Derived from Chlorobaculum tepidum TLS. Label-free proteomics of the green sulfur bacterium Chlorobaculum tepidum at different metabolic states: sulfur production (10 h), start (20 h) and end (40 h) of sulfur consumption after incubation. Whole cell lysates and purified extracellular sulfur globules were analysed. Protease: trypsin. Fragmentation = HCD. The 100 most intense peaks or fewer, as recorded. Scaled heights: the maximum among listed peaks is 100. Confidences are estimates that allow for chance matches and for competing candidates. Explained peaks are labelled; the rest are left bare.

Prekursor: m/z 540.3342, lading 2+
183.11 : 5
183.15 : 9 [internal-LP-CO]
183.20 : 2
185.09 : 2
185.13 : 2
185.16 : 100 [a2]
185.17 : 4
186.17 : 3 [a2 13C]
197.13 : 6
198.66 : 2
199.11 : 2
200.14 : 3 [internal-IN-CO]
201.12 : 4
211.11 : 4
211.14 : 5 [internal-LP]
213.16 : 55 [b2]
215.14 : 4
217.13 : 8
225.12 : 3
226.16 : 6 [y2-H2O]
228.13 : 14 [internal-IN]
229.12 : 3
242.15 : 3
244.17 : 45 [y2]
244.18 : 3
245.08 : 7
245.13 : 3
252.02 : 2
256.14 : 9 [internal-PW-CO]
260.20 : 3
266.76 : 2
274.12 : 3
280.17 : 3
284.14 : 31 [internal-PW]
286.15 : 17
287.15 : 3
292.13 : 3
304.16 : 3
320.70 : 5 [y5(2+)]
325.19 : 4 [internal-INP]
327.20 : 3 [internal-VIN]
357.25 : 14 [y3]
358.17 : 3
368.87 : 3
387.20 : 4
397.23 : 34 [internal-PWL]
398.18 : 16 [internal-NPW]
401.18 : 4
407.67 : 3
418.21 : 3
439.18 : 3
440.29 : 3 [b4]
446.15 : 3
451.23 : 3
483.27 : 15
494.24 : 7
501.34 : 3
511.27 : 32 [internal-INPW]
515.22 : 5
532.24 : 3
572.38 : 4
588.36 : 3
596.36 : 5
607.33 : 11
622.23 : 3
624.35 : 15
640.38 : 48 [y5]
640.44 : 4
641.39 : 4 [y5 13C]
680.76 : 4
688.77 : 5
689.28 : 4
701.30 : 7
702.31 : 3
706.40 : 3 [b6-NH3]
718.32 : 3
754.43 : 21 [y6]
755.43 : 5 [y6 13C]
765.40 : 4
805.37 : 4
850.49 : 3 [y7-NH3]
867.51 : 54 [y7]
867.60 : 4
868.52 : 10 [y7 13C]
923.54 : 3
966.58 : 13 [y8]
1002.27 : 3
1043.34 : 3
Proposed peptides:
1. IVINPWLPK (firm)
PTMs: none
Precursor error: -0.1 ppm
Explained intensity: 68%
Protein match: Glycosyl hydrolase, family 65 (CT0838, Q8KE52)
Protein positions: 721-729
Species: Chlorobaculum tepidum
Measured neutral mass: 1078.654 Da
Order not shown by the fragments: P5-W6, P8-K9